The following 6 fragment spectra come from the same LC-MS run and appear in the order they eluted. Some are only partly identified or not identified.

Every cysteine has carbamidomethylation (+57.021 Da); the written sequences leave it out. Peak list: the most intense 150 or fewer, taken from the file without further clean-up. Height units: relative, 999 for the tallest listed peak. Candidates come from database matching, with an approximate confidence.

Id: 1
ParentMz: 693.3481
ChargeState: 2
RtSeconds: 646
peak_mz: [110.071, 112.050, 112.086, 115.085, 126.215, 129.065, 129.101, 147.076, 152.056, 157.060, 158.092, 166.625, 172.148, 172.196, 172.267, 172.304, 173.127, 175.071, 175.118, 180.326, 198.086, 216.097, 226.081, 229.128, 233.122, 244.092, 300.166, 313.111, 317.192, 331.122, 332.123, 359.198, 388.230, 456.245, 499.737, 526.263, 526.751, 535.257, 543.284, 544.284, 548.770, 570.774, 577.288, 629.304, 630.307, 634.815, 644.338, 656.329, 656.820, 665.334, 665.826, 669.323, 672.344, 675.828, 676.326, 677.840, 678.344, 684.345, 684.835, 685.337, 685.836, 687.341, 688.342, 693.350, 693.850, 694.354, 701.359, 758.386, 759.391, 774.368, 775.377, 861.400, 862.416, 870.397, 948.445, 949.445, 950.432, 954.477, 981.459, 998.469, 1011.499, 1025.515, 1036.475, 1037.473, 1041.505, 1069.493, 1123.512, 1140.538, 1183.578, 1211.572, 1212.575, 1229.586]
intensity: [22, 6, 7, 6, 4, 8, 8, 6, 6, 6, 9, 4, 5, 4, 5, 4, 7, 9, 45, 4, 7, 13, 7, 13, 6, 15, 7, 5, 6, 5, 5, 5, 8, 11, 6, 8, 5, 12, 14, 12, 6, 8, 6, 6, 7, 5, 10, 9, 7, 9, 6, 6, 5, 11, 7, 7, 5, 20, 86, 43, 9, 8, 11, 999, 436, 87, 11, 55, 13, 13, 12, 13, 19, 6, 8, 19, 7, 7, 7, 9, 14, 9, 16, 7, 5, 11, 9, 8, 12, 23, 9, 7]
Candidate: AGSQGGR(+14.02)GGGAQAAAR, probability 0.70
Fragment ions: Imm-R-NH3 112.09, b2 129.07, y1-NH3 158.09, y1 175.12, b3-H2O 198.09, b3 216.10, y2-NH3 229.13, y3-NH3 300.17, y3 317.19, y4 388.23, y10-NH3(2+) 456.25, b12(2+) 499.74, b13-NH3(2+) 526.75, b13(2+) 535.26, b14(2+) 570.77, y13-NH3(2+) 577.29, y7 644.34, p-H2O(2+) 684.35, p-NH3(2+) 684.84, p-NH3(2+) isotope 685.34, p-NH3(2+) 2nd isotope 685.84, p(2+) 693.35, p(2+) isotope 693.85, p(2+) 2nd isotope 694.35, y8 701.36, y9 758.39, y9 isotope 759.39, b11 870.40, b12 998.47, y12-NH3 1025.52, a13 1041.51, b13 1069.49, b14-NH3 1123.51, b14 1140.54, a15 1183.58, b15 1211.57, b15 isotope 1212.58

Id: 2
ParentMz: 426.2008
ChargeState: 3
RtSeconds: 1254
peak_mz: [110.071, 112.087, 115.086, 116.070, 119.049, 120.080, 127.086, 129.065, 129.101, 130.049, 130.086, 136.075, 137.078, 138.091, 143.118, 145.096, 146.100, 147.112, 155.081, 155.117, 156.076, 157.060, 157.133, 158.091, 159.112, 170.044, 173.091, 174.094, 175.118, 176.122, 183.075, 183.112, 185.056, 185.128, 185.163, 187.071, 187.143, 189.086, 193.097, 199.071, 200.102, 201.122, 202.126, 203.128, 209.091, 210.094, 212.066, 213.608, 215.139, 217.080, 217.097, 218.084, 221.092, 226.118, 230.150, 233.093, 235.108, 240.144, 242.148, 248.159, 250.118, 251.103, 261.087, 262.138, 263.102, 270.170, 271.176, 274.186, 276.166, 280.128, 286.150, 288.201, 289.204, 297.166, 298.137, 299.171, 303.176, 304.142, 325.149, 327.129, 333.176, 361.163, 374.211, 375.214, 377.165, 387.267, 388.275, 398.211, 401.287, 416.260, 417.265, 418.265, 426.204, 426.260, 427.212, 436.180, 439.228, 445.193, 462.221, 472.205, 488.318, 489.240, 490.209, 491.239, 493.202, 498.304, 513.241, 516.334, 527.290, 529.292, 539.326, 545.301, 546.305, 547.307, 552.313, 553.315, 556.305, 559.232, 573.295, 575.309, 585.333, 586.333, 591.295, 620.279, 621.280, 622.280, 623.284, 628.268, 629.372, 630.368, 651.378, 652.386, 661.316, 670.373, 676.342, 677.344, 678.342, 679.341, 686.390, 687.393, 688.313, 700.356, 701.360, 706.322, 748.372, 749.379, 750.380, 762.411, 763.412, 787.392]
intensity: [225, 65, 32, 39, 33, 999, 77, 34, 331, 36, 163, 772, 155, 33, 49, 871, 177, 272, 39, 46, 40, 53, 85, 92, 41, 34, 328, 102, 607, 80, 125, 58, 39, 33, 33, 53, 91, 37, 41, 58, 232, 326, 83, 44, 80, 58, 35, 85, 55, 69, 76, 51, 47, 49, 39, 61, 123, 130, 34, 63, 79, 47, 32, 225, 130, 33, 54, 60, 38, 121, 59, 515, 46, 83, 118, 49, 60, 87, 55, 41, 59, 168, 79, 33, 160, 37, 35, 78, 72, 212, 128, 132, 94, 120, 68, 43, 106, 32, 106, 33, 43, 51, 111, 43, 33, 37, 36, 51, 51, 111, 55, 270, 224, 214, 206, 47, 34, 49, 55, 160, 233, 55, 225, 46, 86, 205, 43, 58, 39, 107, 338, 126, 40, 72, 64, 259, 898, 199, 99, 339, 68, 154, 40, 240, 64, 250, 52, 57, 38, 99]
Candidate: RM(+15.99)GESDD(-18.01)SILR, probability 0.70; else RM(+15.99)GESD(-18.01)DSILR, probability 0.10; else RM(+15.99)GESDDS(-18.01)ILR, probability 0.05
Fragment ions, assuming the first: Imm-R-NH3 112.09, y1-NH3 158.09, y1 175.12, y1 isotope 176.12, b2-CH4SO 240.14, y2-NH3 271.18, y2 288.20, y2 isotope 289.20, b3-CH4SO 297.17, b2 304.14, b3 361.16, y3 401.29, p(3+) 426.20, y4 488.32, b4 490.21, b5-CH4SO 513.24, b5-H2O 559.23, y5 585.33, y5 isotope 586.33, b6-CH4SO 628.27, y6 700.36, y6 isotope 701.36, y7 787.39

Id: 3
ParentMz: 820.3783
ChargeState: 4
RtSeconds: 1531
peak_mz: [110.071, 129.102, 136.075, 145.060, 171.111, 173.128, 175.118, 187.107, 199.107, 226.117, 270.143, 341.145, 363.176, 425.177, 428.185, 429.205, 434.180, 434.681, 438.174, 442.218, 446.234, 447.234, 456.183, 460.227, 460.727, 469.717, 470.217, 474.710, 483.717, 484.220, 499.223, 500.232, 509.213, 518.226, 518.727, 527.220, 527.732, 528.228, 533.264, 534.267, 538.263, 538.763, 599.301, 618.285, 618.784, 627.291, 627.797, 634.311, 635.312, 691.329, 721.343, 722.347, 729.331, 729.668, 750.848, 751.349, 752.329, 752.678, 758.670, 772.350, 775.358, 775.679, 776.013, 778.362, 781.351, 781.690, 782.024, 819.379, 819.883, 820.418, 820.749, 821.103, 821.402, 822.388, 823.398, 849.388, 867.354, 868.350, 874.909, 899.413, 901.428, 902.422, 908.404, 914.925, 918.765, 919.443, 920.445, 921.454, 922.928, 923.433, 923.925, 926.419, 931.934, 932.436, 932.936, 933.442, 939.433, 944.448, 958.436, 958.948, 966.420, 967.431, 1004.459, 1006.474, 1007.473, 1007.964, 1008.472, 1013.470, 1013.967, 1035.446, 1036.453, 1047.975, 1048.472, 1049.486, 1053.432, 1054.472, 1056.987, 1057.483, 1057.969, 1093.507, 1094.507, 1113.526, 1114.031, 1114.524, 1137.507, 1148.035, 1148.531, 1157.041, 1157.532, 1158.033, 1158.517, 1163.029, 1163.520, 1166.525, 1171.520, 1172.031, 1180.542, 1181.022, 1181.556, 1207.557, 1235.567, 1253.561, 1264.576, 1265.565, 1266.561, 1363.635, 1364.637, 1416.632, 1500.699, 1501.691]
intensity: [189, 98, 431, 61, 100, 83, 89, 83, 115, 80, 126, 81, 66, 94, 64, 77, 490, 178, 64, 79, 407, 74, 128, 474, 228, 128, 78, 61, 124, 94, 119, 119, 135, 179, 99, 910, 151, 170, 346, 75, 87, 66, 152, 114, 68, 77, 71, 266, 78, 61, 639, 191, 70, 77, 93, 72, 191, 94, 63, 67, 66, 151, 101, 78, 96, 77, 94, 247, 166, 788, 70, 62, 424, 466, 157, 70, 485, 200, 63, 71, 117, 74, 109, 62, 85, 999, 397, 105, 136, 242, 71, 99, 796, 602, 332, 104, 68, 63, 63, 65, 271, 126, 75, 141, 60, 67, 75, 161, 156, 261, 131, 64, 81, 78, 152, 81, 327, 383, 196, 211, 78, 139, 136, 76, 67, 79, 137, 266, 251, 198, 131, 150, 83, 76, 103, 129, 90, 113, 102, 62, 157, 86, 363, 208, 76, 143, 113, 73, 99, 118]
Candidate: unassigned

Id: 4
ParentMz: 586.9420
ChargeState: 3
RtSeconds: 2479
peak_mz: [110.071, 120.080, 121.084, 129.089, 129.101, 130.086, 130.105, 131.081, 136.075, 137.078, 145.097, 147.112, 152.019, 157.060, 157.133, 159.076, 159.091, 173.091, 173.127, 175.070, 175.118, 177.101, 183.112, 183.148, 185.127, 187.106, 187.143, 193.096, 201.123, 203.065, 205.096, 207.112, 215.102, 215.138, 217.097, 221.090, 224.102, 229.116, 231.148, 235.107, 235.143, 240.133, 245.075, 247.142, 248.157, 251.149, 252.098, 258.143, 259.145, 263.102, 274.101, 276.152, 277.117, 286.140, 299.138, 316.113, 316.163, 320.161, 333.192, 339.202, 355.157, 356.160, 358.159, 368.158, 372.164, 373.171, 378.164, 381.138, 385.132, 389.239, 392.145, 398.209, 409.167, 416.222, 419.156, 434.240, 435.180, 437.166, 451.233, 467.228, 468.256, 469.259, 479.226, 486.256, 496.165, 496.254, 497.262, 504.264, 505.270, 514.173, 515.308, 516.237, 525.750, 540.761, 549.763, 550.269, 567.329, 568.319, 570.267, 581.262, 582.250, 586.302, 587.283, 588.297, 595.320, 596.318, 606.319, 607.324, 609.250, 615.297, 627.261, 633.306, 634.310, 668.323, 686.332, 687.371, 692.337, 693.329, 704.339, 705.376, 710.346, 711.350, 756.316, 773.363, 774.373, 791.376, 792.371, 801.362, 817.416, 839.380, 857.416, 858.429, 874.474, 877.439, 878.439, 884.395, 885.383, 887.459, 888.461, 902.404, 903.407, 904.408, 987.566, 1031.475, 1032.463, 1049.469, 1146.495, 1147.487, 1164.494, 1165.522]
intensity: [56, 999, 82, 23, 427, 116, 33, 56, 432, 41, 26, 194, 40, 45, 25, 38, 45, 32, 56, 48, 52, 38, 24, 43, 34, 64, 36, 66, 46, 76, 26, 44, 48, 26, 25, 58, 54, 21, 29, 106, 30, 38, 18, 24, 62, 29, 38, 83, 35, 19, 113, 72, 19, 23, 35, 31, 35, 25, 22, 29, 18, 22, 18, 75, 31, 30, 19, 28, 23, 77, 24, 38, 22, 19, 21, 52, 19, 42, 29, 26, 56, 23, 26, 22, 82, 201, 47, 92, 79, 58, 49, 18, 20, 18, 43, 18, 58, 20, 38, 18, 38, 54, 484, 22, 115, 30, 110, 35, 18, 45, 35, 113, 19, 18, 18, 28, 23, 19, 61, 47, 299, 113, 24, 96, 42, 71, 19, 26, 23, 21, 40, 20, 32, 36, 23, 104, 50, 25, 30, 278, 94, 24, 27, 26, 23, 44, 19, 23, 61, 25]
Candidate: KFGYVDFE(-18.01)SAEDLEK, probability 0.65; else KFGYVDFES(-18.01)AEDLEK, probability 0.25
Fragment ions, assuming the first: Imm-F 120.08, Imm-F isotope 121.08, y1-H2O 129.10, y1-NH3 130.09, y1-H2O isotope 130.11, int(SA-CO) 131.08, Imm-Y 136.08, Imm-Y isotope 137.08, y1 147.11, int(SA) 159.08, int(FG-CO) 177.10, int(VD-CO) 187.11, int(GY-CO) 193.10, int(DL-CO) 201.12, int(FG) 205.10, int(VD) 215.10, int(GY) 221.09, int(DL) 229.12, int(DF-CO) 235.11, int(ED) 245.08, y2-H2O 258.14, y2-H2O isotope 259.15, int(DF) 263.10, y2 276.15, int(AED) 316.11, b3-NH3 316.16, b3 333.19, int(EDL) 358.16, int(FGY) 368.16, int(YVD) 378.16, y3 389.24, int(FGYV) 467.23, a4 468.26, a4 isotope 469.26, b4-NH3 479.23, y4-H2O 486.26, b4 496.25, b4 isotope 497.26, y4 504.26, y9-H2O(2+) 516.24, a5 567.33, p-NH3(3+) 581.26, b5 595.32, b5 isotope 596.32, y5-H2O 615.30, y5 633.31, y5 isotope 634.31, y6-H2O 686.33, b6-H2O 692.34, b6-NH3 693.33, y6 704.34, b6 710.35, b6 isotope 711.35, y7-H2O 773.36, y7-H2O isotope 774.37, y7 791.38, b7 857.42, y8-H2O 884.40, y8-NH3 885.38, y8 902.40, y8 isotope 903.41, y8 2nd isotope 904.41, y9-H2O 1031.48, y9-NH3 1032.46, y9 1049.47, y10-H2O 1146.50, y10-NH3 1147.49, y10 1164.49

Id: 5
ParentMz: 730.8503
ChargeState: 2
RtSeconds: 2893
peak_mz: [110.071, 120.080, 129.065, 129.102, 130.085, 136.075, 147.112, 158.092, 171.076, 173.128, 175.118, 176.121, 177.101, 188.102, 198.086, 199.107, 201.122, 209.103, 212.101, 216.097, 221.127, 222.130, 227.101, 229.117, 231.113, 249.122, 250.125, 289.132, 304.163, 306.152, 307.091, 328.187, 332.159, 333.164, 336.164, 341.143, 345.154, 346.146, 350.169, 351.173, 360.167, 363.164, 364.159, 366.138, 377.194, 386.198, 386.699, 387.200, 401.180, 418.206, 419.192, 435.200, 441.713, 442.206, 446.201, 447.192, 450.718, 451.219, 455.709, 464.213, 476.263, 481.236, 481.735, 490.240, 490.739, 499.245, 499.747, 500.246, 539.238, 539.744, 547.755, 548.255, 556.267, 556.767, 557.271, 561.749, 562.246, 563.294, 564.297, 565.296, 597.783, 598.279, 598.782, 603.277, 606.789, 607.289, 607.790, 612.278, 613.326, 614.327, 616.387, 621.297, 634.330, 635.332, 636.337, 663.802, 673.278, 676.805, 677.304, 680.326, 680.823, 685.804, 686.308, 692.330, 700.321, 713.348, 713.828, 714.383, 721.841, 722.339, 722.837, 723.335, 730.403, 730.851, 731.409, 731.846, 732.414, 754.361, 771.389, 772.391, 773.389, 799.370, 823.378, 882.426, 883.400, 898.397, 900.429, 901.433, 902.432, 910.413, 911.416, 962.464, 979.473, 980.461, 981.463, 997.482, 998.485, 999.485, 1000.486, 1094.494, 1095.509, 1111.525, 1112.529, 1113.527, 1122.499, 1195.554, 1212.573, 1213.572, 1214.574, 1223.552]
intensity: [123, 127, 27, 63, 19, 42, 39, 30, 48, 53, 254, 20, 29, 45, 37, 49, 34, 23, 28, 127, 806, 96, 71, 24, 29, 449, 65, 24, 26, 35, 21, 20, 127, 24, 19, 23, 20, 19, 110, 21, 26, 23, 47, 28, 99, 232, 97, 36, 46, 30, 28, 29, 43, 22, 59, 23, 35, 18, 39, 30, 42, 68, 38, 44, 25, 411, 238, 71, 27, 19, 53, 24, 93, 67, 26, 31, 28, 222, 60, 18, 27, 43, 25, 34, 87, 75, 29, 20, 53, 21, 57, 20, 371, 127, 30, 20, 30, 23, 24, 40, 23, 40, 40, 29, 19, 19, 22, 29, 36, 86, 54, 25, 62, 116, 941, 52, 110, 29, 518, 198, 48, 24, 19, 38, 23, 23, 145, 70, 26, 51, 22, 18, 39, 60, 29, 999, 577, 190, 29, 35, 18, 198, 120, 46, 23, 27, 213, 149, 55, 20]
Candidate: TFTNPEHASVAMR, probability 0.99
Modified residues: none
Theoretical neutral mass: 1459.6878 Da
Mass error: -1.2 ppm
Bond coverage: 11 of 12
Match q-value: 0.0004
Termini: one end was not made by the enzyme
Fragment ions: Imm-H 110.07, Imm-F 120.08, y1-NH3 158.09, y1 175.12, y1 isotope 176.12, int(TN-CO) 188.10, int(TN-H2O) 198.09, int(PE-CO) 199.11, int(HA) 209.10, int(NP) 212.10, int(TN) 216.10, a2 221.13, a2 isotope 222.13, int(PE) 227.10, b2-H2O 231.11, b2 249.12, b2 isotope 250.13, y2-NH3 289.13, b3-H2O 332.16, b3-H2O isotope 333.16, int(NPE) 341.14, int(FTN-H2O) 345.15, int(PEH-H2O) 346.15, b3 350.17, b3 isotope 351.17, y3-NH3 360.17, int(FTN) 363.16, int(PEH) 364.16, y3 377.19, y7(2+) 386.20, y7(2+) isotope 386.70, y7(2+) 2nd isotope 387.20, int(PEHA) 435.20, y8-H2O(2+) 441.71, y8-NH3(2+) 442.21, b4-H2O 446.20, y8(2+) 450.72, y8(2+) isotope 451.22, b4 464.21, y4 476.26, y9-H2O(2+) 490.24, y9-H2O(2+) isotope 490.74, y9(2+) 499.25, y9(2+) isotope 499.75, y9(2+) 2nd isotope 500.25, y10-NH3(2+) 547.76, y10-NH3(2+) isotope 548.26, y10(2+) 556.27, y10(2+) isotope 556.77, y10(2+) 2nd isotope 557.27, y5 563.29, y5 isotope 564.30, y5 2nd isotope 565.30, y11-H2O(2+) 597.78, y11-NH3(2+) 598.28, y11-NH3(2+) isotope 598.78, y11(2+) 606.79, y11(2+) isotope 607.29, y11(2+) 2nd isotope 607.79, int(PEHASV) 621.30, y6 634.33, y6 isotope 635.33, y6 2nd isotope 636.34, b6-NH3 673.28, y12(2+) 680.33, y12(2+) isotope 680.82, p-H2O(2+) 721.84, p-NH3(2+) 722.34, p-NH3(2+) isotope 722.84, p-NH3(2+) 2nd isotope 723.34, p(2+) 730.85, y7-NH3 754.36, y7 771.39, y7 isotope 772.39, y7 2nd isotope 773.39, y8-H2O 882.43, y8-NH3 883.40, b8 898.40, y8 900.43, y8 isotope 901.43, y8 2nd isotope 902.43, y9-H2O 979.47, y9-NH3 980.46, y9-NH3 isotope 981.46, y9 997.48, y9 isotope 998.49, y9 2nd isotope 999.49, y9 3rd isotope 1000.49, y10-NH3 1094.49, y10 1111.53, y10 isotope 1112.53, y10 2nd isotope 1113.53, y11-NH3 1195.55, y11 1212.57, y11 isotope 1213.57, y11 2nd isotope 1214.57

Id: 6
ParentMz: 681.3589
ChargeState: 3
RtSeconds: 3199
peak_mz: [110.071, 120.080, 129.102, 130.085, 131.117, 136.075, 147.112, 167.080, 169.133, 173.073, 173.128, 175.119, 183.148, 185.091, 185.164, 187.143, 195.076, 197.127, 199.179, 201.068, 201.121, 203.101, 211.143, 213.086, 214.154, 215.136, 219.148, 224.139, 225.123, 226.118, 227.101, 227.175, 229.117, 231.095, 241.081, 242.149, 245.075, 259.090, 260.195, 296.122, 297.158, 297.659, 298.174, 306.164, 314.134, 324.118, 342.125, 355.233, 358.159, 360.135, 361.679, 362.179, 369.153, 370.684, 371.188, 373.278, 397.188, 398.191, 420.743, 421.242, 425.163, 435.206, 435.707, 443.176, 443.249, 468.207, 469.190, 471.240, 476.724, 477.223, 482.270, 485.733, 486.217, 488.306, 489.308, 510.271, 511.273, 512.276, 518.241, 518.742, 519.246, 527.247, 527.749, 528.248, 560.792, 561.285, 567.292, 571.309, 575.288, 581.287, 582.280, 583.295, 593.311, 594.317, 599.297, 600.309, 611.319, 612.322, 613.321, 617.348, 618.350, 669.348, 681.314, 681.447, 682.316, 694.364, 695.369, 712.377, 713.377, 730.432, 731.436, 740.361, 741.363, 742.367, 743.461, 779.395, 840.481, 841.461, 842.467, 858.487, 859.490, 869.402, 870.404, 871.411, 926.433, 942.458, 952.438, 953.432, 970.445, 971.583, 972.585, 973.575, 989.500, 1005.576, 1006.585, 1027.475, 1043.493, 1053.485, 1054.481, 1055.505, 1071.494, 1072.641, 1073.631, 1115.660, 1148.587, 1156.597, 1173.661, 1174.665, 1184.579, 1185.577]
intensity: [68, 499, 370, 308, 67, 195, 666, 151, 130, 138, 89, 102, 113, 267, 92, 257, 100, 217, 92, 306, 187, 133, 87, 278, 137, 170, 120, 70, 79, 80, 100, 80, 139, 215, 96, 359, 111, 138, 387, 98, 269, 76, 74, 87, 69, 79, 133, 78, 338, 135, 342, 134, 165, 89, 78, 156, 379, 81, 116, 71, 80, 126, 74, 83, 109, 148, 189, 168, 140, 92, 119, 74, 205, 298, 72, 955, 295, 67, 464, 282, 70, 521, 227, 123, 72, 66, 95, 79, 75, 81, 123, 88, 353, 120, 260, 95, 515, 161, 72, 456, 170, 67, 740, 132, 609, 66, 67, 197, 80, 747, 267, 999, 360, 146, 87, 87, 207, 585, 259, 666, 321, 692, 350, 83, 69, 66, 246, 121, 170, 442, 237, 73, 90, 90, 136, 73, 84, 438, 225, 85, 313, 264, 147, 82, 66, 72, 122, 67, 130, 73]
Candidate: unknown

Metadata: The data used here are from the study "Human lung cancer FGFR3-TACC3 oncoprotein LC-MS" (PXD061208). The sample was sourced from Homo sapiens. Sample details: strain: A549; material: cell lysate immunoprecipitate; extract: anti-FLAG immunoprecipitation. The digesting enzyme was trypsin. MS instrument: Orbitrap Exploris 480 | fragmentation: HCD.